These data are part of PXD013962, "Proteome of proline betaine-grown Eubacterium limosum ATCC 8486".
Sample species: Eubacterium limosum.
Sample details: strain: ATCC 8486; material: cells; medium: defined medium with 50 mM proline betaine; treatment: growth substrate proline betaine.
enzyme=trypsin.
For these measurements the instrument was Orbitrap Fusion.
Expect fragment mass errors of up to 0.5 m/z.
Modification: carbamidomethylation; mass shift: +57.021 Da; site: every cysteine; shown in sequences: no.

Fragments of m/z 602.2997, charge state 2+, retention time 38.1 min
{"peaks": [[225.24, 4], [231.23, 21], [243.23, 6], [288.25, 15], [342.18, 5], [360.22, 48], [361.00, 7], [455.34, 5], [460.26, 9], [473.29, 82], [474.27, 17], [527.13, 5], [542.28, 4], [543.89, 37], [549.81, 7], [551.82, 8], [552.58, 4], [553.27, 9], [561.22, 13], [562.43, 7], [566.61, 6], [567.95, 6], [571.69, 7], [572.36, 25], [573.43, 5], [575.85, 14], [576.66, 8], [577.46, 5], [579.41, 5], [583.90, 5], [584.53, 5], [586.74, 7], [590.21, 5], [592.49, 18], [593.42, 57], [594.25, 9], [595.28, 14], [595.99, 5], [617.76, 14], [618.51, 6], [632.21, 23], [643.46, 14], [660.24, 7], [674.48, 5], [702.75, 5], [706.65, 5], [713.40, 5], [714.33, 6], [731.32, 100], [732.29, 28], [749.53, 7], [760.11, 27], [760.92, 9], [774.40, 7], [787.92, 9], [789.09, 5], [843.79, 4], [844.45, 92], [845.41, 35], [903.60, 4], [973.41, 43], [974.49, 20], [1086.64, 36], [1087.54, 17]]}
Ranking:
  GDGAEMAVIELV | 0.99
PTMs: none
Calculated mass: 1202.5853 Da
Error: -0.4 ppm
Intensity explained: 65%
Backbone bonds with an ion: 8 of 11
Annotation:
731.32	b8
844.45	b9
473.29	y4
593.42	precursor-18^2
360.22	y3
973.41	b10
1086.64	b11
845.41	b9 isotope
732.29	b8 isotope
572.36	y5
632.21	b7
231.23	y2
1087.54	b11 isotope
474.27	y4 isotope
643.46	y6
561.22	b6
774.40	y7
713.40	b8-18
455.34	y4-18
573.43	y5 isotope
342.18	y3-18
903.60	y8